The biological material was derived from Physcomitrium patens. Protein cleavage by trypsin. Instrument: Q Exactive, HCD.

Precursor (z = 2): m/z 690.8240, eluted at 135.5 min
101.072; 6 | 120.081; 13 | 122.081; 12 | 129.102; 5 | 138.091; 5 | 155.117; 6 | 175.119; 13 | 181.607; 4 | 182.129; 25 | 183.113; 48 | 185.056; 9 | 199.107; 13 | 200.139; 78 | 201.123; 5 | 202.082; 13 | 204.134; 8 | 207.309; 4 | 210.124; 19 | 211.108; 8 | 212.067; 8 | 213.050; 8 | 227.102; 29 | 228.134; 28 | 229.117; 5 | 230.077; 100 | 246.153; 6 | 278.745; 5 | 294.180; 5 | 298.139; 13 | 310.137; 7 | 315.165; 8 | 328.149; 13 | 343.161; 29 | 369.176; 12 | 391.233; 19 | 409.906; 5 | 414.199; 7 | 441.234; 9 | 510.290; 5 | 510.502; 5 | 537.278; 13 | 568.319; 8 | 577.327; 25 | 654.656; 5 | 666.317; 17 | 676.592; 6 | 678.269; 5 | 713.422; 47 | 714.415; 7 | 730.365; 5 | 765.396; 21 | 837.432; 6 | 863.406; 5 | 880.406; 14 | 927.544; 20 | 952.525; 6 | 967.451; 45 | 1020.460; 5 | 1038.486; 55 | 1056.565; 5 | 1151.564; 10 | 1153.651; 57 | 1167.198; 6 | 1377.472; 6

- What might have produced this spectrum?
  {"DNLASDVEQYAR": 0.99}

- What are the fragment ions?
  m/z 101.072: immonium Q
m/z 175.119: y1
m/z 202.082: a2
m/z 212.067: b2-H2O
m/z 213.050: b2-NH3
m/z 230.077: b2
m/z 246.153: y2
m/z 315.165: a3
m/z 343.161: b3
m/z 414.199: b4
m/z 537.278: y4
m/z 666.317: y5
m/z 765.396: y6
m/z 863.406: y7-NH3
m/z 880.406: y7
m/z 967.451: y8
m/z 1020.460: y9-H2O
m/z 1038.486: y9
m/z 1151.564: y10

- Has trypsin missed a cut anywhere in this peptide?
  Missed cleavages: none.

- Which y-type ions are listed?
  y1, y2, y4, y5, y6, y7, y8, y9 and y10.

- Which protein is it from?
  Malic enzyme (LOC112288778, A9TV50), residues 395 to 406.